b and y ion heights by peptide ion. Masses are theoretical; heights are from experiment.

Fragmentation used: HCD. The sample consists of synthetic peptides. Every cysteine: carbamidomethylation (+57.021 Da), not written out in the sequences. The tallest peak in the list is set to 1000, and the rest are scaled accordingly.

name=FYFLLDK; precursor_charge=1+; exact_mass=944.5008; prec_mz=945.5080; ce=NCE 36
  peak_mz    Height     label
=============================
  147.113       203        y1
  262.140       234        y2
  311.139      1000        b2
  375.224       210        y3
  458.207       471        b3

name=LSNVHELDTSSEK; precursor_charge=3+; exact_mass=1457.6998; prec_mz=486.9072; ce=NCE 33
  peak_mz    Height     label
=============================
  147.113       355        y1
  201.123       270        b2
  276.150        61      b5^2
  276.155        61        y2
  315.166        33        b3
  363.187       101        y3
  450.219       417        y4
  523.243       624      y9^2
  548.767        68     b10^2
  551.267       243        y5
  572.778       135     y10^2
  592.283        38     b11^2
  629.799       227     y11^2
  666.294       136        y6
  673.315      1000     y12^2
  680.336        97        b6
  779.378       157        y7
  908.421       206        y8
 1045.480       163        y9

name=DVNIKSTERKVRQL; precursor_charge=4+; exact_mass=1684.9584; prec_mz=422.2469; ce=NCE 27
  peak_mz    Height     label
=============================
  132.102        42        y1
  215.103        63        b2
  329.146        21        b3
  372.888        31      y9^3
  415.586        35     y10^3
  453.281        66     y11^3
  464.788        16      y7^2
  491.295      1000     y12^3
  515.312        35      y8^2
  524.318       174     y13^3
  558.828       235      y9^2
  622.875       254     y10^2
  679.417        27     y11^2

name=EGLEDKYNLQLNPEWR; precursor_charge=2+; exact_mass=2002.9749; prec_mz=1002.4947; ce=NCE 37
  peak_mz    Height     label
=============================
  175.119       392        y1
  187.071       392        b2
  300.155       209        b3
  361.198      1000        y2
  429.198        74        b4
  490.241        70        y3
  544.225        64        b5
  585.307        10      y9^2
  587.294       876        y4
  672.320        60        b6
  701.337       463        y5
  730.886        42     y11^2
  788.399        12     y12^2
  814.421       453        y6
  835.383       110        b7
  942.479       546        y7
  949.426        47        b8
 1055.563       393        y8
 1062.510        29        b9
 1169.606       754        y9
 1332.670       742       y10
 1460.765       140       y11
 1575.791       130       y12
 1704.834        47       y13

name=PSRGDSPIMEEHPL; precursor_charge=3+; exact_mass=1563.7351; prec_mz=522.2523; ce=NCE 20
  peak_mz    Height     label
=============================
  132.102        15        y1
  229.155       219        y2
  257.124       120      b5^2
  300.640        48      b6^2
  349.167       818      b7^2
  366.214        41        y3
  378.173       307      y6^2
  405.709       994      b8^2
  471.229       226      b9^2
  483.242       159      y8^2
  495.256       138        y4
  513.242       134        b5
  526.758        49      y9^2
  535.750       116     b10^2
  600.272       164     b11^2
  600.274       164        b6
  612.782        20     y11^2
  624.299       368        y5
  668.801       280     b12^2
  734.348        27     y13^2
  755.339      1000        y6
  810.410       265        b8
  868.423       108        y7
  941.451        21        b9
  965.476        23        y8
 1052.508        36        y9

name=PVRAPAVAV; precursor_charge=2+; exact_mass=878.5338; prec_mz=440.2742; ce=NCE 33
  peak_mz    Height     label
=============================
  118.086       349        y1
  189.123       435        y2
  197.128        10        b2
  212.637        13      b4^2
  261.163        41      b5^2
  288.192         6        y3
  296.682       227      b6^2
  346.216        87      b7^2
  353.230        75        b3
  359.229         2        y4
  381.735        16      b8^2
  424.267        71        b4
  456.282         2        y5
  521.319        10        b5
  592.357      1000        b6
  683.420        36        y7
  691.425       779        b7
  762.462       252        b8
  782.488        19        y8

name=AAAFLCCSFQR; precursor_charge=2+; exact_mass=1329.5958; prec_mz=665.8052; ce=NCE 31
  peak_mz    Height     label
=============================
  143.081       278        b2
  175.119       585        y1
  214.119       441        b3
  361.187       161        b4
  429.173       104      y6^2
  450.246        58        y3
  485.715        94      y7^2
  537.278       156        y4
  559.250        63      y8^2
  697.309       427        y5
  857.339      1000        y6
  970.423       694        y7
 1117.492       226        y8
 1188.529       152        y9

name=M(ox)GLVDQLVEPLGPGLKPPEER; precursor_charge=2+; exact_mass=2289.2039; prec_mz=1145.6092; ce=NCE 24
  peak_mz    Height     label
=============================
  175.119       134        y1
  304.162       120        y2
  318.148        82        b3
  417.217        54        b4
  530.257        44        y4
  532.244        82        b5
  627.310      1000        y5
  660.302        65        b6
  755.405       104        y6
  773.386       141        b7
  872.455       148        b8
  879.991       344     y16^2
  880.984        71     b17^2
  937.505        73     y17^2
 1001.497       270        b9
 1022.563       115        y9
 1079.584       120       y10
 1211.634        51       b11
 1268.656        57       b12
 1289.721       477       y12
 1418.764       191       y13
 1517.832       101       y14
 1630.916        29       y15

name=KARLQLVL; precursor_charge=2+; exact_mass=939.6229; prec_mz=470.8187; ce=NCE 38
  peak_mz    Height     label
=============================
  132.102       352        y1
  200.139        18        b2
  231.170       184        y2
  235.166        60      b4^2
  299.195       278      b5^2
  355.737       388      b6^2
  356.240       207        b3
  405.271        46      b7^2
  469.325        79        b4
  597.383       967        b5
  710.467      1000        b6
  741.498        37        y6
  809.536       173        b7
  812.535       119        y7

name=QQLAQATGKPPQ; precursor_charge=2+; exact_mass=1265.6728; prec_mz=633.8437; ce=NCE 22
  peak_mz    Height     label
=============================
  147.076        16        y1
  244.129       111        y2
  257.124       253        b2
  341.182      1000        y3
  370.208       145        b3
  413.725        44      y8^2
  441.246       190        b4
  449.243        35      y9^2
  469.277        68        y4
  505.785        36     y10^2
  512.283         7     b10^2
  526.298       379        y5
  560.809        32     b11^2
  569.304       101        b5
  569.814        30     y11^2
  627.346       599        y6
  640.341       115        b6
  698.383       682        y7
  741.389        75        b7
  798.410        26        b8
  826.442       370        y8
  897.479       328        y9
  926.505       236        b9
 1010.563       303       y10
 1023.558        36       b10

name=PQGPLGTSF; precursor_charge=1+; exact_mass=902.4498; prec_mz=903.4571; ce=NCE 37
  peak_mz    Height     label
=============================
  166.086        99        y1
  226.119       946        b2
  253.118       455        y2
  283.140      1000        b3
  354.166        52        y3
  380.193       135        b4
  411.187        34        y4
  493.277       121        b5
  524.271        45        y5
  550.298        78        b6
  621.324       280        y6
  651.346        21        b7
  678.346       140        y7
  738.378        17        b8
  806.404        11        y8

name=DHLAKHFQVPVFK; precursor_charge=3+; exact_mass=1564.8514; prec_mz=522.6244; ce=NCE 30
  peak_mz    Height     label
=============================
  147.113       397        y1
  197.128       124      y3^2
  253.093      1000        b2
  294.181       414        y2
  295.189        47      y5^2
  351.688        54      b6^2
  366.177       269        b3
  393.250        14        y3
  425.222        81      b7^2
  432.753        31      y7^2
  437.214        95        b4
  489.251       115      b8^2
  490.302       490        y4
  501.282       285      y8^2
  538.785       344      b9^2
  565.329       113      y9^2
  587.312       239     b10^2
  589.371       148        y5
  600.848       235     y10^2
  636.846       208     b11^2
  657.390       583     y11^2
  702.368        47        b6
  710.380        77     b12^2
  717.429       150        y6
  864.498       240        y7
  977.495        33        b8
 1001.557        99        y8
 1076.564        67        b9

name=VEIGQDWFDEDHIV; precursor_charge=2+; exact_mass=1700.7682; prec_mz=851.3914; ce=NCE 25
  peak_mz    Height     label
=============================
  229.118      1000        b2
  342.202       208        b3
  368.229        48        y3
  399.224        96        b4
  527.282       108        b5
  612.299        96        y5
  642.309       100        b6
  652.283        60     y10^2
  680.794        79     y11^2
  727.326       242        y6
  736.310       115     b12^2
  737.336       878     y12^2
  792.852        99     b13^2
  801.857        70     y13^2
  828.389        57        b7
  874.394       341        y7
 1060.473       301        y8
 1175.500       442        y9
 1303.559        99       y10
 1360.580       551       y11
 1473.664       182       y12

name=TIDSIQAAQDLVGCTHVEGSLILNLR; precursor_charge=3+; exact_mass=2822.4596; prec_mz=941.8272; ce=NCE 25
  peak_mz    Height     label
=============================
  175.119        42        y1
  215.139       134        b2
  330.166        59        b3
  417.198       121        b4
  530.282        62        b5
  658.341        52        b6
  729.378        56        b7
  784.914       407     y14^2
  834.448       117     y15^2
  905.444        42     b17^2
  948.504       231     y17^2
 1012.533       348     y18^2
 1048.052       860     y19^2
 1083.570       807     y20^2
 1113.663        41       y10
 1147.600      1000     y21^2
 1204.142       141     y22^2
 1247.658       208     y23^2
 1305.171       437     y24^2
 1568.821        52       y14